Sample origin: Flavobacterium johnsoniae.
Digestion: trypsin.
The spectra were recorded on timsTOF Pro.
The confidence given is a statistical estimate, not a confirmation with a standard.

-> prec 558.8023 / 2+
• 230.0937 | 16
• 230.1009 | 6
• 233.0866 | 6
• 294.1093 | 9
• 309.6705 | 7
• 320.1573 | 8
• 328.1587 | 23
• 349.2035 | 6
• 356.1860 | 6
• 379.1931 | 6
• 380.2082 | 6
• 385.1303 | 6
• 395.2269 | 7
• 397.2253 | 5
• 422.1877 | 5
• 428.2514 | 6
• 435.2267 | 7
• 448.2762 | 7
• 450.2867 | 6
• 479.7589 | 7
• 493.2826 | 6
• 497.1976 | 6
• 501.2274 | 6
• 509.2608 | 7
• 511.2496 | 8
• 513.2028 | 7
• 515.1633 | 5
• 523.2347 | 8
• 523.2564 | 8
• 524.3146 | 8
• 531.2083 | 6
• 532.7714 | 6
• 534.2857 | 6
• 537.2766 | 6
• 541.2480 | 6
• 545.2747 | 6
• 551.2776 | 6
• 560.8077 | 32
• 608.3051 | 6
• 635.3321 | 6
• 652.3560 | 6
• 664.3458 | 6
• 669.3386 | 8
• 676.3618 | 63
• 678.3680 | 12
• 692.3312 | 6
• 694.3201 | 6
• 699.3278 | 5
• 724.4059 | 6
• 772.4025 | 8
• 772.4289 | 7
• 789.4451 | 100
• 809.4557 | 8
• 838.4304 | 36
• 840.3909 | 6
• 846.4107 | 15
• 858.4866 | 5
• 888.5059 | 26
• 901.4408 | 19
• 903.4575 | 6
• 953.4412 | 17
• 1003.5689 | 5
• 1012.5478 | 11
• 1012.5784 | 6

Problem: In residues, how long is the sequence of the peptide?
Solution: Peptide length = 10 residues.

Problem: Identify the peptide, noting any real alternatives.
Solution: NNVLNNVTTK [almost certain]

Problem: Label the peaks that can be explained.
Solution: 789.4451 y7 | 676.3618 y6 | 888.5059 y8 | 328.1587 b3 | 669.3386 b6 | 448.2762 y4 | 395.2269 y7^2 | 772.4289 y7-NH3 | 537.2766 b5-H2O | 349.2035 y3

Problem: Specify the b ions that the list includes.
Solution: b3 and b6.